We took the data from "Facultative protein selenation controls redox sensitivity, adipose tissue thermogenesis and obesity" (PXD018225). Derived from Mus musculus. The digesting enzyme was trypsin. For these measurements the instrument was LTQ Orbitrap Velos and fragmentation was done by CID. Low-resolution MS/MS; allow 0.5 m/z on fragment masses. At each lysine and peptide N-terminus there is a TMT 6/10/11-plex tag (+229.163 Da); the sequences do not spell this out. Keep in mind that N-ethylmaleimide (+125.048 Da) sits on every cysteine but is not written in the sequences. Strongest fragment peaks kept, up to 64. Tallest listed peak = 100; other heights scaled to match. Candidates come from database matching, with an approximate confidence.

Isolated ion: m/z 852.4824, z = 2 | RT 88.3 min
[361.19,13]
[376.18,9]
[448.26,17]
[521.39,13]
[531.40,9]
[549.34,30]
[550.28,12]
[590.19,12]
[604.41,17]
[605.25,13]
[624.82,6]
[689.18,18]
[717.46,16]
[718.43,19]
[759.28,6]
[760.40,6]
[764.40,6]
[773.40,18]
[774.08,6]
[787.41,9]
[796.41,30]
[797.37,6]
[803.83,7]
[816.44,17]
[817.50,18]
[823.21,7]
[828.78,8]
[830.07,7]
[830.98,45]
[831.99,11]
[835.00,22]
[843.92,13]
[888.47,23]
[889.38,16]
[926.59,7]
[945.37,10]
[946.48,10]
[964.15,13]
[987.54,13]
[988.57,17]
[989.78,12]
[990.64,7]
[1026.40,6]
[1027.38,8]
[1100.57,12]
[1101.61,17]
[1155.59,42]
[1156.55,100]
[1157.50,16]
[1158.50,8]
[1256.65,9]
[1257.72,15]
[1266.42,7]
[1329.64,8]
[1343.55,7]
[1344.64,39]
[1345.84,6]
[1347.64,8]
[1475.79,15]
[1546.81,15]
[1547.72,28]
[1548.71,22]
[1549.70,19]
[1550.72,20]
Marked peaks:
376.18 y1
604.41 y2
717.46 y3
816.44 y4
1155.59 y7
1256.65 y8
361.19 b1
448.26 b2
549.34 b3
888.47 b6
987.54 b7
1100.57 b8
531.40 b3-H2O
521.39 a3
550.28 b3 M+1
889.38 b6 M+1
Interpretation: MSTPIEVLCK (prob. 99%)
Theoretical neutral mass: 1702.9403 Da | Precursor error: +5.8 ppm | Intensity explained: 27% | Backbone bonds with an ion: 7 of 9 | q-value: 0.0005 | Precursor neutral mass: 1702.950 Da | Residues the ladder does not order: P4-E6